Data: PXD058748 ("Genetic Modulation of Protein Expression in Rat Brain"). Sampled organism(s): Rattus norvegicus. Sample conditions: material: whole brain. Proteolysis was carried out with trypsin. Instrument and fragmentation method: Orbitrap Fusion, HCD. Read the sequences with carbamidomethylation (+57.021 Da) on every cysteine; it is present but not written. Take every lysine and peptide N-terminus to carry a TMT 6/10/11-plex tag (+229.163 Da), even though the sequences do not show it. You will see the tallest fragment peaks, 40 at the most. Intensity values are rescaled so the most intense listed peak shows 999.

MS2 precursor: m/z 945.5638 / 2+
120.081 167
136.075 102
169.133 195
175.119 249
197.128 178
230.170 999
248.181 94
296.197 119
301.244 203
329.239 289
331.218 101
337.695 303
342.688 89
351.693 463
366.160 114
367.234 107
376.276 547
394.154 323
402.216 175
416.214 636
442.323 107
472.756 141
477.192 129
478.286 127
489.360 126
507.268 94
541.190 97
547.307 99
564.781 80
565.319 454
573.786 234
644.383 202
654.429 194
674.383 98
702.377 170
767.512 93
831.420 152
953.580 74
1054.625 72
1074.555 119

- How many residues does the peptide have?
  13 amino acid residues.

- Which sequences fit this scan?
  {"VISDTAEELTLIK": 0.99}

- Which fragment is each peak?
  * 376.276 = y(1)
* 489.360 = y(2)
* 329.239 = b(1)
* 442.323 = b(2)
* 644.383 = b(4)
* 1074.555 = b(8)
* 301.244 = a(1)
* 230.170 = tag ion

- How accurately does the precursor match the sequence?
  Taking 945.5636 as the calculated m/z, the error equals +0.2 ppm.

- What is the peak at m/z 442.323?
  It is b(2) at m/z 442.323: the first 2 residues (VI), charge 1+.

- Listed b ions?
  b1, b2, b4 and b8.